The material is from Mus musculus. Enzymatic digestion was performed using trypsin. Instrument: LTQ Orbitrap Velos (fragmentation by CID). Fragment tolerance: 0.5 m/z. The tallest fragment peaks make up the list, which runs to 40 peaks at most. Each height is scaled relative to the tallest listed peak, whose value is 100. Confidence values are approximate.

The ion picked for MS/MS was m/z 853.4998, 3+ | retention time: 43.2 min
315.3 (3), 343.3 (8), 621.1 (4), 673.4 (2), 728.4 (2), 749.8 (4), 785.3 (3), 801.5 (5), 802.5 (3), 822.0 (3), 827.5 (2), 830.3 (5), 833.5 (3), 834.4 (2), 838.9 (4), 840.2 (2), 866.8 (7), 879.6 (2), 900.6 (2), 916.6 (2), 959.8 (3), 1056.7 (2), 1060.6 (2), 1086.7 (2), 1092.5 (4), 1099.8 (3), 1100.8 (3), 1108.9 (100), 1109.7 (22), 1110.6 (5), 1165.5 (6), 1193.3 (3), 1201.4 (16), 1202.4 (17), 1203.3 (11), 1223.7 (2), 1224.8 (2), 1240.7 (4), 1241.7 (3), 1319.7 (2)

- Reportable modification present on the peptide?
  Yes, it bears a TMT 6/10/11-plex tag on the N-terminus and a TMT 6/10/11-plex tag on K21.

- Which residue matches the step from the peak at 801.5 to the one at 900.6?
  The distance between the peaks is 99.1, which fits the residue mass of valine (V), 99.1.

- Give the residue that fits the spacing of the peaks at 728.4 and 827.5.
  Observed 99.1, residue mass 99.1, matched to valine (V).

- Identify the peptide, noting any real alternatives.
  - (+229.16)-LPSNSVYAGTVPSRVPASVAK(+229.16) [0.99]

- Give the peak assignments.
  801.5 is y6 | 900.6 is y7 | 1240.7 is y10 | 621.1 is y10(2+) | 866.8 is y15(2+) | 959.8 is y17(2+) | 1108.9 is y20(2+) | 343.3 is b1 | 728.4 is b5 | 827.5 is b6 | 830.3 is b14(2+) | 315.3 is a1 | 802.5 is y6 13C | 1241.7 is y10 13C